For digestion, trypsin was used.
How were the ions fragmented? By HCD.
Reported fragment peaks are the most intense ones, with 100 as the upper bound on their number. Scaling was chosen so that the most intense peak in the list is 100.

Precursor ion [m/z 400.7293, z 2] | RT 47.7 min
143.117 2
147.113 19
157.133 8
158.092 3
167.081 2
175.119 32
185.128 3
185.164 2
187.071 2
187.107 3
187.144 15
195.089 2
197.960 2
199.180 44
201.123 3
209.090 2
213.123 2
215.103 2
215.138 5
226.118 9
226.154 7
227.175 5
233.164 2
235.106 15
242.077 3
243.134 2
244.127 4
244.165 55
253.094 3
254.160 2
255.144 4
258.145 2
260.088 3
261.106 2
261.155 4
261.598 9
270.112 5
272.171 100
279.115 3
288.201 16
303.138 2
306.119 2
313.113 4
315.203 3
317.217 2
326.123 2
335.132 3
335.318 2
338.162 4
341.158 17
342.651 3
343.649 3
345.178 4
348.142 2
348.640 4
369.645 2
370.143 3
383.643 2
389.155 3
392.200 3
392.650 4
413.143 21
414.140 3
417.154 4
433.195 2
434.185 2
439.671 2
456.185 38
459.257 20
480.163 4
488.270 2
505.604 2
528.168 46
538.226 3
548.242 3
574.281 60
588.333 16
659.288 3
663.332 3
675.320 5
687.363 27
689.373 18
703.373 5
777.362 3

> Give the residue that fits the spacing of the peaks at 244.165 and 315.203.
The separation is 71.038, consistent with alanine (A) at residue mass 71.037.

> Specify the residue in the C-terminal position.
The residue is lysine (K).

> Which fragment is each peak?
147.113 -> y1; 199.180 -> a2; 226.154 -> y2-H2O; 227.175 -> b2; 242.077 -> internal DGS-H2O; 244.165 -> y2; 260.088 -> internal DGS; 315.203 -> y3; 459.257 -> y5; 574.281 -> y6; 687.363 -> y7

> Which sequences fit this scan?
LLDGSAPK (0.99)